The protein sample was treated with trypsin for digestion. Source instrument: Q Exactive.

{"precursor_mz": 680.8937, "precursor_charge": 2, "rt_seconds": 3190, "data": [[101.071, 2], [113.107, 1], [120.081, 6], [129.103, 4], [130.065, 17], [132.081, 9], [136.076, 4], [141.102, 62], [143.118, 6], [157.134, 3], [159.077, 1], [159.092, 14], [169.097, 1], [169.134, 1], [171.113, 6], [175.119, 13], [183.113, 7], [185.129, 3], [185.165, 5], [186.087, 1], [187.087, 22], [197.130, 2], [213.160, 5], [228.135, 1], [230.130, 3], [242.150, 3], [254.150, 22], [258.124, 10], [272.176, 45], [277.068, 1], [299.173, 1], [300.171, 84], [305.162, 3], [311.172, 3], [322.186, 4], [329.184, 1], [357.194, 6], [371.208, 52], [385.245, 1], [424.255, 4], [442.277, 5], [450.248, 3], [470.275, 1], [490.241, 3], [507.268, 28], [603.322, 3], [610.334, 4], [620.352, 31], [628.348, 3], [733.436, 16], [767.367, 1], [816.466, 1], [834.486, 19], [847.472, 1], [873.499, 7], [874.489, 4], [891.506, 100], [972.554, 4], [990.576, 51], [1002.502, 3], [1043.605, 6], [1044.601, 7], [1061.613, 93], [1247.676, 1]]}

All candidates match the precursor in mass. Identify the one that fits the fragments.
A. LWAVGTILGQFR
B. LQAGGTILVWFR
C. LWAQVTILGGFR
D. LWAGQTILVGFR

Best fit: A
The matched b and y ions number 14 for A, 4 for B, 7 for C and 7 for D.

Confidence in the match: 0.99
Fragment assignments:
y1 175.119
y2 322.186
y3 450.248
y4 507.268
y5 620.352
y6 733.436
y7 834.486
y8 891.506
y9 990.576
y10 1061.613
b2 300.171
b3 371.208
b4 470.275
b6 628.348
y2-NH3 305.162
y4-NH3 490.241
y5-NH3 603.322
y8-H2O 873.499
y10-H2O 1043.605
b6-H2O 610.334
a2 272.176
internal AV-CO 143.118
internal GT 159.077
internal AV 171.113
internal GQ 186.087
internal AVG 228.135
internal WA-CO 230.130
internal WA 258.124
internal LGQ 299.173
internal AVGT 329.184
internal WAV 357.194
internal GTIL 385.245
Q immonium 101.071
F immonium 120.081
W immonium 159.092
y10-H2O 13C 1044.601